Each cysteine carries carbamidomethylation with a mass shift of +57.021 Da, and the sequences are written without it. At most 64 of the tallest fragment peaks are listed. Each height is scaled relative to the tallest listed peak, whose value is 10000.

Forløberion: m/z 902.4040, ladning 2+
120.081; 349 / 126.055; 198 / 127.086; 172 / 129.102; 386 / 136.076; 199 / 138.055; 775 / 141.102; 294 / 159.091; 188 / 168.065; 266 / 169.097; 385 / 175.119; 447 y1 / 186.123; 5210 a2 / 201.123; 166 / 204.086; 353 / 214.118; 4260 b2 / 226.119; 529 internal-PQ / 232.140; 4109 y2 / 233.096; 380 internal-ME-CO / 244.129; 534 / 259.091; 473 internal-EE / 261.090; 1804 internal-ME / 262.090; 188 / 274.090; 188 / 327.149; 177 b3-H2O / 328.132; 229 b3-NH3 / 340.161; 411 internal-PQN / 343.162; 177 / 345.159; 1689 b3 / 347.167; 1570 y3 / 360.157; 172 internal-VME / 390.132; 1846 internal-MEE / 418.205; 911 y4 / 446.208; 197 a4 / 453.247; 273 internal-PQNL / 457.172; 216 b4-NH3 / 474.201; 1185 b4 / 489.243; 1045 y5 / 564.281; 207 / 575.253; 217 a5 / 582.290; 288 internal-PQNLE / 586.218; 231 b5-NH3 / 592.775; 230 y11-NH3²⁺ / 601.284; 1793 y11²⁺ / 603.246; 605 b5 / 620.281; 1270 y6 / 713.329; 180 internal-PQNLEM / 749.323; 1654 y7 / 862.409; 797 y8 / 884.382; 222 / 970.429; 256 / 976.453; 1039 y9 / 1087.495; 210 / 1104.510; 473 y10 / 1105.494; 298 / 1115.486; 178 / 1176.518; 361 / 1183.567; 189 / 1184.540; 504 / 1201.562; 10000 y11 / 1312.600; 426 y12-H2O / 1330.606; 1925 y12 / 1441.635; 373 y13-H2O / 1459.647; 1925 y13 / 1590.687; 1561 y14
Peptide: NVMEEPQNLEMAADGR
P(correct): 0.99
Mods: none
Elemental formula: C72H118N22O28S2
Theoretical neutral mass: 1802.7927 Da
Intensity explained: 88%
Cleavages seen: 14 of 15
Organism: Dicentrarchus labrax
Observed mass: 1802.793 Da

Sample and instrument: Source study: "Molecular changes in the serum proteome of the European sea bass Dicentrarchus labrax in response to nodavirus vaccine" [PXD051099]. Sample species: Dicentrarchus labrax. Conditions of this sample: material: blood serum. Protein cleavage by trypsin. Note that the instrument was Orbitrap Exploris 480.